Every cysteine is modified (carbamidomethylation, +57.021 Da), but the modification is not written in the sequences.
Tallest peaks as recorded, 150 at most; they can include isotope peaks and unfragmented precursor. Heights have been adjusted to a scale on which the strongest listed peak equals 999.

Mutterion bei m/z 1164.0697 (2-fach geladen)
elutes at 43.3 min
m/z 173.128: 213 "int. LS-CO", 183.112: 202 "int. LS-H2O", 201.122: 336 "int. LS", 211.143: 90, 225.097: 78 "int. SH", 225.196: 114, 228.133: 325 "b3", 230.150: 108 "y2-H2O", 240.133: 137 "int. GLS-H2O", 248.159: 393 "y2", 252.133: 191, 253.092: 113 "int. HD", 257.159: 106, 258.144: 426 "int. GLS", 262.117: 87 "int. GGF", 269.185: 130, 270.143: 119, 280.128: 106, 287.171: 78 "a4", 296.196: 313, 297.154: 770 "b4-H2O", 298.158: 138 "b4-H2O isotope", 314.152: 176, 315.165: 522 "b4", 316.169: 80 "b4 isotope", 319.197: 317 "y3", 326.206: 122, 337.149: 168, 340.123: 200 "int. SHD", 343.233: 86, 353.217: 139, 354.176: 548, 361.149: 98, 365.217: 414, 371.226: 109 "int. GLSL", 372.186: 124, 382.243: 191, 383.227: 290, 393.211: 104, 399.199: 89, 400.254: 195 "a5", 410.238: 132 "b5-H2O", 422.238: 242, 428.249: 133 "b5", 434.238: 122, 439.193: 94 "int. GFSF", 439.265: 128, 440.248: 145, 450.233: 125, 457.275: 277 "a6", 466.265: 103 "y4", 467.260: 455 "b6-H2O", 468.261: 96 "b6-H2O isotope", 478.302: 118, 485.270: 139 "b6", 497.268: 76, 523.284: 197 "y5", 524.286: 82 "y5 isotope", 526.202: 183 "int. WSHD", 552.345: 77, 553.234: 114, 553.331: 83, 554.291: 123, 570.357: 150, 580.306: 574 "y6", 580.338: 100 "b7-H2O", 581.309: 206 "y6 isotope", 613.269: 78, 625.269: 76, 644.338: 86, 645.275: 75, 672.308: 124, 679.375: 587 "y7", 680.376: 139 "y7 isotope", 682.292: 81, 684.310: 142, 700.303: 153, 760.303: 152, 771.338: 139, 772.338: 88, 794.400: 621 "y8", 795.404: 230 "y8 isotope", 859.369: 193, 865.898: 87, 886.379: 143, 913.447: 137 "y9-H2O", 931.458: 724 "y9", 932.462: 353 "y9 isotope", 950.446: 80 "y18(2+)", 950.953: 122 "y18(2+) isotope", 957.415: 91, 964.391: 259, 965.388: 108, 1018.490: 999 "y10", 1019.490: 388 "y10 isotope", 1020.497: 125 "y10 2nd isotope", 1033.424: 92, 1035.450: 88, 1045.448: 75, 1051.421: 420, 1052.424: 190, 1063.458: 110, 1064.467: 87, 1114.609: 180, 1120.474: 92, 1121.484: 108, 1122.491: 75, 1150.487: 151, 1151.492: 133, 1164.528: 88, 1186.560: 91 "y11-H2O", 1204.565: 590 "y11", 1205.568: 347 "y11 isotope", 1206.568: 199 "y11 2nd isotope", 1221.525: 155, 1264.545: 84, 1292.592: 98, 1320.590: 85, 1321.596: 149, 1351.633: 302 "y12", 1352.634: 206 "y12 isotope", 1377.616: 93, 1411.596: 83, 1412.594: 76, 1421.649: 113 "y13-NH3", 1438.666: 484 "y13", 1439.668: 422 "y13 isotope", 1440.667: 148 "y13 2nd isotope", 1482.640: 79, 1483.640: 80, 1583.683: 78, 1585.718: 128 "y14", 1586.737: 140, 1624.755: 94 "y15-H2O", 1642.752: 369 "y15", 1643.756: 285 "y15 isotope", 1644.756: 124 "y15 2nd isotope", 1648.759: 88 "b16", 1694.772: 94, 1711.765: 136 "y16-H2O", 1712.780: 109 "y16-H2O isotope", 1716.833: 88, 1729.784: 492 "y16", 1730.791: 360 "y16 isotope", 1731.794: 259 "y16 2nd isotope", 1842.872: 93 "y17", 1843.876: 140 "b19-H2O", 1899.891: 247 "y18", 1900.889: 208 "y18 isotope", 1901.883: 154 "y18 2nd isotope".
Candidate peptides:
- GGLSLGLSGFSFWSHDVGGFATK - 99%
Elemental formula: C108H155N27O31
Calculated monoisotopic mass: 2326.1382 Da
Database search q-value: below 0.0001
Source protein: Candidate alpha-glycosidase Glycoside hydrolase family 31 (Fjoh_0778, A5FLV6)
Protein's organism: Flavobacterium johnsoniae
Residues the ladder does not order: G1-L3, T22-K23

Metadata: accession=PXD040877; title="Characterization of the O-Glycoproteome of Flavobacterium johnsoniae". The origin of the sample is Flavobacterium johnsoniae UW101. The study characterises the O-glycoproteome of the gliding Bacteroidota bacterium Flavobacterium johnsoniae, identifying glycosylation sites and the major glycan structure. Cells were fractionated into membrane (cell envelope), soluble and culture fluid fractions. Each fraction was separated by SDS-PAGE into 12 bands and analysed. Recorded for this sample: strain: UW101; material: soluble fraction; extract: SDS-PAGE gel bands, trypsin digest. Protein cleavage by trypsin. Acquisition instrument: Orbitrap Fusion Lumos.